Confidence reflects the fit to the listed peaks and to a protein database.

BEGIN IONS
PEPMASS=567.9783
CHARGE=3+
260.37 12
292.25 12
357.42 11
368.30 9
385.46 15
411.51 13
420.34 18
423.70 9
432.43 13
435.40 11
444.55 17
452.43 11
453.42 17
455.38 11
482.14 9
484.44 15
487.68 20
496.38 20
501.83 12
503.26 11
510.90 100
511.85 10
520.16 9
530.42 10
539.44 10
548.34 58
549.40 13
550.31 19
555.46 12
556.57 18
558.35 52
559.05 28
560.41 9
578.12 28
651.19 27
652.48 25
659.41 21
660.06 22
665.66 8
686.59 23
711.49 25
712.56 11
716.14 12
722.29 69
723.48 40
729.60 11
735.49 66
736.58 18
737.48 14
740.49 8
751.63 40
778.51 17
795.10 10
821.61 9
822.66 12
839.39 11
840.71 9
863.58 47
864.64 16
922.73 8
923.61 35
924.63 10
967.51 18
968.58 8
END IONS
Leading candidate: ISALYYQQYQLALK [99%]
Modified residues: none
Error: -0.4 ppm
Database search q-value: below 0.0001
Stretches of unproven order: Y9-L11
Peak identities:
260.37 → y2
420.34 → b7^2
432.43 → y7^2
484.44 → b8^2
496.38 → y8^2
548.34 → b5
549.40 → b5+i
555.46 → y5-NH3
578.12 → y9^2
659.41 → y10^2
686.59 → b11^2
711.49 → b6
712.56 → b6+i
716.14 → y11^2
722.29 → b12^2
735.49 → y6
736.58 → y6+i
751.63 → y12^2
778.51 → b13^2
795.10 → y13^2
839.39 → b7
863.58 → y7
864.64 → y7+i
967.51 → b8
968.58 → b8+i

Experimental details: Species in the dataset: Bathymodiolus thermophilus and Bathymodiolus azoricus. Recorded for this sample: material: gill tissue. Digestion of the proteins employed trypsin. The fragment scans are low resolution (about ±0.5 m/z).